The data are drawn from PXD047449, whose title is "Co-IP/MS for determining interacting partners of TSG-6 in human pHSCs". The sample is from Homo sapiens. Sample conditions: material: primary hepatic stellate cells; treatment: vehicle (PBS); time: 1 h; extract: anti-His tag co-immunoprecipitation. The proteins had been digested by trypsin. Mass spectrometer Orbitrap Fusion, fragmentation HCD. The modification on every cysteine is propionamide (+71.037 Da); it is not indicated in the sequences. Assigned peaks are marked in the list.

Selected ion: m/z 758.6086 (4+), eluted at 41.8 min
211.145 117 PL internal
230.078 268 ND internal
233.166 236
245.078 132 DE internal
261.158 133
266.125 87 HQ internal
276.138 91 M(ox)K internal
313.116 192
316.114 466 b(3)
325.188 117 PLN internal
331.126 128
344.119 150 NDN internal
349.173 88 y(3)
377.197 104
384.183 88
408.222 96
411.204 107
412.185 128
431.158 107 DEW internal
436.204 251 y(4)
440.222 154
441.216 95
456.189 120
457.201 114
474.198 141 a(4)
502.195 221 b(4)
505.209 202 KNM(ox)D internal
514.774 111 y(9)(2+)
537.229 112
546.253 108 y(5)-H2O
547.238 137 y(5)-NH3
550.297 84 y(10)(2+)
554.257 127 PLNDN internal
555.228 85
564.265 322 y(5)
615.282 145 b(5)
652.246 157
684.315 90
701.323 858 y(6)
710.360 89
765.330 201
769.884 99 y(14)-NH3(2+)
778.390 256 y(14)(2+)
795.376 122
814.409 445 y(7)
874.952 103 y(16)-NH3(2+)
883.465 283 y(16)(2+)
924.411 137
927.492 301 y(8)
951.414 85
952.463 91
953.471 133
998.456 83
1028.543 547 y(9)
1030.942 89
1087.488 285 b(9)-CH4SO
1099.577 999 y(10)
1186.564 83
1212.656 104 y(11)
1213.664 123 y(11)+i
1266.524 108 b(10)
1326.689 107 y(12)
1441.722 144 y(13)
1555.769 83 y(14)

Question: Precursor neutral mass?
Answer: The expression (m/z − 1.00728) × 4 evaluates to 3030.405 Da.

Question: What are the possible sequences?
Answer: ADEWLM(ox)KNM(ox)DPLNDNIATLLHQSSDK
Certainty: 0.99
Could also be: nothing close

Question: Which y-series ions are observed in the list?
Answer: y3, y4, y5, y6, y7, y8, y9, y10, y11, y12, y13, y14 and y16.

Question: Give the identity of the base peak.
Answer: That's y(10) at m/z 1099.577, in other words the last 10 residues (ATLLHQSSDK), charge 1+.

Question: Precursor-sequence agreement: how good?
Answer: Error -0.3 ppm vs. calculated m/z 758.6088.

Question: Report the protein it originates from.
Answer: Myosin-9 (MYH9, P35579), residues 581 to 606.